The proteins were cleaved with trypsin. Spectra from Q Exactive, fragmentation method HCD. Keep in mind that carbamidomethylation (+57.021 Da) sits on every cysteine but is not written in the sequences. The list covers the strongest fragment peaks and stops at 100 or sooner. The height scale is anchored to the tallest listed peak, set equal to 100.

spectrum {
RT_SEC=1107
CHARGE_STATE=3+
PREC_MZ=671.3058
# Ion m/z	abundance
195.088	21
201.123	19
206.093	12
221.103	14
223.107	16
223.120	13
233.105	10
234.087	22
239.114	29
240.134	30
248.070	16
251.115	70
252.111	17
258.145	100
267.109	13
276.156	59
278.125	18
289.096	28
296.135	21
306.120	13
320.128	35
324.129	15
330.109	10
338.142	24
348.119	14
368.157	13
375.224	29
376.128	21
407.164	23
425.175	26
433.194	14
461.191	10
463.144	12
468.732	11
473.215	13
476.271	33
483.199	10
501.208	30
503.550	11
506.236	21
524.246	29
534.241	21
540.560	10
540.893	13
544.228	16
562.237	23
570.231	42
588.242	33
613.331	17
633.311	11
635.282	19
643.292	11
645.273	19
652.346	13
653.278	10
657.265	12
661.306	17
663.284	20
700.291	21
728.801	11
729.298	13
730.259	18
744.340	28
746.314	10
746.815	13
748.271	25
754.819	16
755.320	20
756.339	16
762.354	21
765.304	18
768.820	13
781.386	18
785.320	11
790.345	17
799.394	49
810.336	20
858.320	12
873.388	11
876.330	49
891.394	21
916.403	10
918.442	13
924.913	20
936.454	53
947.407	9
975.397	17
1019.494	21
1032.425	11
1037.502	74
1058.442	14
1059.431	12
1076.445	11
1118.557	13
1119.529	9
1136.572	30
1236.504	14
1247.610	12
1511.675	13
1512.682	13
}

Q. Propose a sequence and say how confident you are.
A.
1. [Delta:H(2)C(2)]-HSSYSCQVTHEGHTVEK (confidence 90%)

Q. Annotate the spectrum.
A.
y2-H2O: 258.145
y9: 1037.502
b2: 251.115
y2: 276.156
y8: 936.454
b7: 876.330
y7: 799.394
b5-H2O: 570.231
y4: 476.271
b5: 588.242
b4: 501.208
y10: 1136.572
TH internal: 239.114
y3: 375.224
CQ internal: 289.096
THEG internal: 425.175
b6: 748.271
b3: 338.142
SCQ internal: 376.128
GH internal: 195.088
GHT internal: 296.135
y9-H2O: 1019.494
b12 2+: 700.291
y16 2+: 924.913
b14-H2O 2+: 810.336
VT internal: 201.123
b6-H2O: 730.259
y7-H2O: 781.386
GHT-H2O internal: 278.125
y5: 613.331
b8: 975.397
SC internal: 248.070
HEG internal: 324.129
b9-H2O: 1058.442
TH-H2O internal: 221.103
y8-H2O: 918.442
y13 isotope: 1512.682
THE internal: 368.157
y6-H2O: 652.346
HE internal: 267.109
y10-H2O: 1118.557
a2: 223.120
HEG-H2O internal: 306.120
b13 2+: 768.820
a4: 473.215
y13: 1511.675
b9-NH3: 1059.431
y11-NH3: 1247.610
b7-H2O: 858.320
y8 2+: 468.732
b9: 1076.445
HEGH internal: 461.191
b4-H2O: 483.199
y16-NH3 2+: 916.403
b2-H2O: 233.105
a8: 947.407

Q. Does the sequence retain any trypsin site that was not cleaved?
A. No missed sites.

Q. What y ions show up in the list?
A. y2, y3, y4, y5, y7, y8, y9, y10, y13 and y16.

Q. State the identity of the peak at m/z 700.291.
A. m/z 700.291 is identified as b12 2+, representing the first 12 residues (HSSYSCQVTHEG), charge 2+.